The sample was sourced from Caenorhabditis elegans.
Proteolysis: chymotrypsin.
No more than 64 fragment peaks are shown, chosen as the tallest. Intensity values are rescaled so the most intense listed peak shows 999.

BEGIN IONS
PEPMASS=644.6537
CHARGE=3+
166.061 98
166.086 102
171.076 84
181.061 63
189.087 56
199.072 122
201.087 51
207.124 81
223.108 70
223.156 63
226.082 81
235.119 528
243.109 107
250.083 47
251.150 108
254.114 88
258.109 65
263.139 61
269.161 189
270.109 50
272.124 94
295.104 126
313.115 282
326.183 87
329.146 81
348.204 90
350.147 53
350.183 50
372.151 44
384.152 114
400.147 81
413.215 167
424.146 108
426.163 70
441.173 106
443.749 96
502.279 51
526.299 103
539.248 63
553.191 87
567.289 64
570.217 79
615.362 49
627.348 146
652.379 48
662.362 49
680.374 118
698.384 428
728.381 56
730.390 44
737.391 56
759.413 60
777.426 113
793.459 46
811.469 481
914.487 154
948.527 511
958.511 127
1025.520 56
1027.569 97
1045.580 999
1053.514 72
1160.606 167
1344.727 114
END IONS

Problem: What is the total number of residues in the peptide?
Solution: 18 amino acid residues.

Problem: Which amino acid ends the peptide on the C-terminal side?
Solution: It is leucine or isoleucine (L/I).

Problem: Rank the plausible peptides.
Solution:
* ESNQEAIDPHLATISGHL (99%)

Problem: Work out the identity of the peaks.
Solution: {"a2": 189.087, "b2-H2O": 199.072, "EA internal": 201.087, "PH-CO internal": 207.124, "PH internal": 235.119, "NQ internal": 243.109, "y2-H2O": 251.150, "QE internal": 258.109, "y2": 269.161, "b3-H2O": 313.115, "y3": 326.183, "QEA internal": 329.146, "PHL internal": 348.204, "DPH internal": 350.147, "NQE internal": 372.151, "y4": 413.215, "b4-H2O": 441.173, "y5": 526.299, "b5-H2O": 570.217, "y6": 627.348, "y7-H2O": 680.374, "y7": 698.384, "y14-H2O^2": 728.381, "y14^2": 737.391, "y8-H2O": 793.459, "y8": 811.469, "y9": 948.527, "y10-H2O": 1027.569, "y10": 1045.580, "y11": 1160.606, "y13": 1344.727}

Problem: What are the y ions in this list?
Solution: y2, y3, y4, y5, y6, y7, y8, y9, y10, y11, y13 and y14.

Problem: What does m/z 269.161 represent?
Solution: Peak m/z 269.161 -> y2: the last 2 residues (HL), charge 1+.

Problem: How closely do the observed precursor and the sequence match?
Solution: theoretical_mz=644.6534; error=+0.4 ppm.

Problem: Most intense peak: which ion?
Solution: The m/z 1045.580 peak is y10, meaning the last 10 residues (PHLATISGHL), charge 1+.